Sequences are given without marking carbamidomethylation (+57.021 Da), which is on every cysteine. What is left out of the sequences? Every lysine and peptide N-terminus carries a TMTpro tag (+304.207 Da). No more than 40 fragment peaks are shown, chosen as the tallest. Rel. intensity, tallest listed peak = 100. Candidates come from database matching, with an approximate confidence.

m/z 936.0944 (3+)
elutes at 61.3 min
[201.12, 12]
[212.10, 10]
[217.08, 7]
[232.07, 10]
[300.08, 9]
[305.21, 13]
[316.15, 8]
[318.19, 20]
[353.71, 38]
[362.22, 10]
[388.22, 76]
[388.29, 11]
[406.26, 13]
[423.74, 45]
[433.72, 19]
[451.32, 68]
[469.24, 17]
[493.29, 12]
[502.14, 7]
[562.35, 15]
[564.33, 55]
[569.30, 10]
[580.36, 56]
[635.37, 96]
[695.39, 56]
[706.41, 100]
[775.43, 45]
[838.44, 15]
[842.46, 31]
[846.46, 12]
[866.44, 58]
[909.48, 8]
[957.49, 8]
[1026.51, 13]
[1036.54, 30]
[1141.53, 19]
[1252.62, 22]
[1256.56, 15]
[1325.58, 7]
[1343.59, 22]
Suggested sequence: TSAAACAVTDLSDDS(+79.97)DFDEK
Estimated confidence: very high
PTMs: phosphorylation on S15; Formula: C101[13C]14H183N24[15N]4O48PS; Monoisotopic mass: 2805.2549 Da; Precursor error: +2.3 ppm; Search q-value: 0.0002; Protein match: Something about silencing protein 10 (UTP3, Q9NQZ2); Residues: 354-373; Species: Homo sapiens; Order not shown by the fragments: A7-V8, T9-D10, L11-S15
Identified fragments: 201.12 [internal VT]; 217.08 [internal TD]; 232.07 [internal AC]; 305.21 [cleaved tag]; 316.15 [internal VTD]; 406.26 [b1]; 451.32 [y1]; 493.29 [b2]; 562.35 [y2-H2O]; 564.33 [b3]; 580.36 [y2]; 635.37 [b4]; 695.39 [y3]; 706.41 [b5]; 838.44 [a6]; 842.46 [y4]; 866.44 [b6]; 957.49 [y5]; 1026.51 [y6-H3PO4]; 1036.54 [b8]; 1141.53 [y7-H3PO4]; 1252.62 [b10]; 1256.56 [y8-H3PO4]; 1343.59 [y9-H3PO4]

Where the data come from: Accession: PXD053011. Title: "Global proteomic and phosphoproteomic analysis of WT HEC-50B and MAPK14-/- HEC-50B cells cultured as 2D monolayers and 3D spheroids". Sampled organism(s): Homo sapiens. Experimental condition: strain: HEC-50B; material: cells; time: 12 days culture; extract: phosphopeptides (Fe-NTA enrichment); mixed conditions: wild type and MAPK14 knockout, 2D monolayer and 3D spheroid; fraction: 4. Peptides were generated by digestion with trypsin. The instrument was Orbitrap Exploris 480, and the fragmentation method was HCD.